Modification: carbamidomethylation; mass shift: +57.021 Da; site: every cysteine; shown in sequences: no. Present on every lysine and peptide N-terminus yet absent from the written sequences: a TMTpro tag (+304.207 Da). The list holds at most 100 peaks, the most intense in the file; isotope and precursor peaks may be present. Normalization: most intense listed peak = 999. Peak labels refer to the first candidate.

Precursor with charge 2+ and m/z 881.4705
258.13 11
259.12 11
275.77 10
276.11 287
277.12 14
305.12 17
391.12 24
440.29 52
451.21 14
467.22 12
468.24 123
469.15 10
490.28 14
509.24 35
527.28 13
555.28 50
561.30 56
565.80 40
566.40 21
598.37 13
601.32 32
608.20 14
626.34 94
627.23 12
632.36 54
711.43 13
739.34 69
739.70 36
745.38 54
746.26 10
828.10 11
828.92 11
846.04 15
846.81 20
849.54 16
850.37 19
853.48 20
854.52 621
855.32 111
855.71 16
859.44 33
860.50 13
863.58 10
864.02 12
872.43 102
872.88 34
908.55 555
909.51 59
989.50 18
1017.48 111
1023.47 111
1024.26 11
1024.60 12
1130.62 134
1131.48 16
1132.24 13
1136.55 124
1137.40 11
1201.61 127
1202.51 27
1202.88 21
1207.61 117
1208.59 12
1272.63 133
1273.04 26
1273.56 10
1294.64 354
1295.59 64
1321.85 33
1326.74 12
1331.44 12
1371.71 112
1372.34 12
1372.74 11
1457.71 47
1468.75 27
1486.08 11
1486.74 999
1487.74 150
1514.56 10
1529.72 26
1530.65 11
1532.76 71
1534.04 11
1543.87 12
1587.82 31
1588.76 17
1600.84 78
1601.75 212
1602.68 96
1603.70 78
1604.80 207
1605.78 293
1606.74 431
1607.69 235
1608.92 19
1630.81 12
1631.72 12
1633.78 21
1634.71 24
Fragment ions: 276.11 (y2 +TR), 391.12 (y3 +D), 561.30 (y5 +AV), 632.36 (y6 +A), 745.38 (y7 +L), 908.55 (y8 +Y), 1023.47 (y9 +D), 1136.55 (y10 +L), 1207.61 (y11 +A), 1294.64 (y12 +S), 468.24 (b1 +Y), 555.28 (b2 +S), 626.34 (b3 +A), 739.34 (b4 +L), 854.52 (b5 +D), 1017.48 (b6 +Y), 1130.62 (b7 +L), 1201.61 (b8 +A), 1272.63 (b9 +A), 1371.71 (b10 +V), 1486.74 (b11 +D), 1587.82 (b12 +T), 1468.75 (b11-18), 440.29 (a1), 872.43 (p-18(2+)), 469.15 (b1 isotope), 627.23 (b3 isotope), 746.26 (y7 isotope), 855.32 (b5 isotope), 909.51 (y8 isotope), 1131.48 (b7 isotope), 1137.40 (y10 isotope), 1202.51 (b8 isotope), 1208.59 (y11 isotope), 1295.59 (y12 isotope), 1487.74 (b11 isotope), 1588.76 (b12 isotope)
Candidate peptides:
1) YSALDYLAAVDTR: very high
Calculated monoisotopic mass: 1760.9270 Da | Precursor error: -0.3 ppm | Cleavages seen: 12 of 12 | Species: Streptomyces formicae | Precursor neutral mass: 1760.926 Da | Residues the ladder does not order: none

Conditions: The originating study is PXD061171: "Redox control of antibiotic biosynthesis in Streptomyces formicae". The sample is from Streptomyces formicae. Sample details: material: whole-cell biomass; medium: SFM agar; time: 5 days growth. Peptides were generated by digestion with trypsin. Data were collected with CID fragmentation on Orbitrap Eclipse. Fragment masses are of low resolution, good to about 0.5 m/z.